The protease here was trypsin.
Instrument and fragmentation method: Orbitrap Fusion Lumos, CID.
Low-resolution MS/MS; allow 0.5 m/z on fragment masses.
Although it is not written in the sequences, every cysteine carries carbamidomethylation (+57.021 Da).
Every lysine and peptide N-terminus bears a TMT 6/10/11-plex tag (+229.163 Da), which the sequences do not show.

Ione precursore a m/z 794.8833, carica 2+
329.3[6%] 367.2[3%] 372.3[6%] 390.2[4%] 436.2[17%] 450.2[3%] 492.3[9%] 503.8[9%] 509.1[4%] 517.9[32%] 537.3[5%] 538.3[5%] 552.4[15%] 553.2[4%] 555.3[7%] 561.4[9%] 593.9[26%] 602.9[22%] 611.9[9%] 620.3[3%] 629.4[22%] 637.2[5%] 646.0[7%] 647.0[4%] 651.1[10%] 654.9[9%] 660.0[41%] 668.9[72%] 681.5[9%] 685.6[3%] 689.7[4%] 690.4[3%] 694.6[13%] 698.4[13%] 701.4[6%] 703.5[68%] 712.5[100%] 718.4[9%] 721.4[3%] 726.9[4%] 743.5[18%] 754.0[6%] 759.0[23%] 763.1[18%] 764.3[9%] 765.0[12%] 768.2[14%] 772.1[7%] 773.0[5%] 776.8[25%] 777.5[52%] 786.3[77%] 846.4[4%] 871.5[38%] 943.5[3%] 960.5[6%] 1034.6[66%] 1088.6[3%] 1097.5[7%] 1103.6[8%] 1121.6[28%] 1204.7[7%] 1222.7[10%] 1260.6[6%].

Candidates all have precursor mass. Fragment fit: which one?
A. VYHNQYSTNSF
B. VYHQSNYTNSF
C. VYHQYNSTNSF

Best fit: A

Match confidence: high, 99%
Annotated peaks: 329.3 b1+; 367.2 y3+; 436.2 b5++; 450.2 y4-H2O+; 492.3 b2+; 517.9 b6++; 537.3 y5-H2O+; 538.3 y5-NH3+; 555.3 y5+; 561.4 b7++; 611.9 b8++; 629.4 b3+; 668.9 b9++; 701.4 y6-NH3+; 712.5 b10++; 718.4 y6+; 743.5 b4+; 786.3 parent-H2O++; 846.4 y7+; 871.5 b5+; 943.5 y8-NH3+; 960.5 y8+; 1034.6 b6+; 1097.5 y9+; 1103.6 b7-H2O+; 1121.6 b7+; 1204.7 b8-H2O+; 1222.7 b8+; 1260.6 y10+